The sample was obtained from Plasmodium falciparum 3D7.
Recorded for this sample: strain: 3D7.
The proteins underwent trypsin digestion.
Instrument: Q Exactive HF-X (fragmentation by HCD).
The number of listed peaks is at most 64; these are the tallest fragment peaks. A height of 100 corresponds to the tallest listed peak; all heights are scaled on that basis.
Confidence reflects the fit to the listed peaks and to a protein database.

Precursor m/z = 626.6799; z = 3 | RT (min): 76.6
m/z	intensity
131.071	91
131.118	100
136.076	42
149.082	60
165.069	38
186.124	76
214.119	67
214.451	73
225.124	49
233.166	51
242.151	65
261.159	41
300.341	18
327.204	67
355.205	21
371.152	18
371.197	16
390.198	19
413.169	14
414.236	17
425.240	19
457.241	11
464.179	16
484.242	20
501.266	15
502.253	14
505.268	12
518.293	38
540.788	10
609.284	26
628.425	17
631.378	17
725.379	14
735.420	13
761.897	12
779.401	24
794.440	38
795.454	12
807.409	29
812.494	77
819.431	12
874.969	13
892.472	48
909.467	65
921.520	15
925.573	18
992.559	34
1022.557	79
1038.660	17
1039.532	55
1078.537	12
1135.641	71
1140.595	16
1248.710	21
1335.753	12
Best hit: LQEATSILLDYLKENK
Estimated probability: 99%
Other possibilities: none
Molecular formula: C84H140N20O28; Share of listed intensity explained: 33%; Bond coverage: 12 of 15; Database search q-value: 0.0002; Source protein: Clathrin heavy chain (PF3D7_1219100, Q8I5L6); Protein's organism: Plasmodium falciparum; Neutral mass: 1877.018 Da; Residues the ladder does not order: L1-Q2, A4-T5, N15-K16
Fragment annotation: imm Y at 136.076 | b2-NH3 at 225.124 | b2 at 242.151 | y2 at 261.159 | b3 at 371.197 | y3 at 390.198 | y4-NH3 at 501.266 | internal LLDY at 505.268 | y4 at 518.293 | y5 at 631.378 | b7-H2O at 725.379 | y6 at 794.440 | y7 at 909.467 | y8 at 1022.557 | y9 at 1135.641 | y10 at 1248.710 | y11 at 1335.753